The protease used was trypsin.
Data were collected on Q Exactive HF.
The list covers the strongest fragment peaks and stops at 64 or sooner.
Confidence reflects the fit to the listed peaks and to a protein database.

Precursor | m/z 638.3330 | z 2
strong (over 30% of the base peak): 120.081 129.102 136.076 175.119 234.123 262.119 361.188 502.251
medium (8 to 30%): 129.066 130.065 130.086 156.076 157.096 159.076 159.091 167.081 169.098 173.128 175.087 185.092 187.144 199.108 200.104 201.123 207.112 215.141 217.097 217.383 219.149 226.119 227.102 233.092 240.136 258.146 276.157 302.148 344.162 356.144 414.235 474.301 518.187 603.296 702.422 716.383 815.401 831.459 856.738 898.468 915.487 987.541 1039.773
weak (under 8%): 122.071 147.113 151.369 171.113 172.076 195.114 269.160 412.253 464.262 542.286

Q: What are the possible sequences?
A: {"NFVAQLTPEEK": 0.99}

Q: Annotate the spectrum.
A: 120.081: imm F; 129.102: y1-18; 130.086: y1-17; 147.113: y1; 234.123: a2; 258.146: y2-18; 262.119: b2; 276.157: y2; 302.148: y5^2+; 344.162: b3-17; 356.144: int PEE; 361.188: b3; 412.253: int VAQL; 414.235: int AQLT; 502.251: y4; 603.296: y5; 716.383: y6; 915.487: y8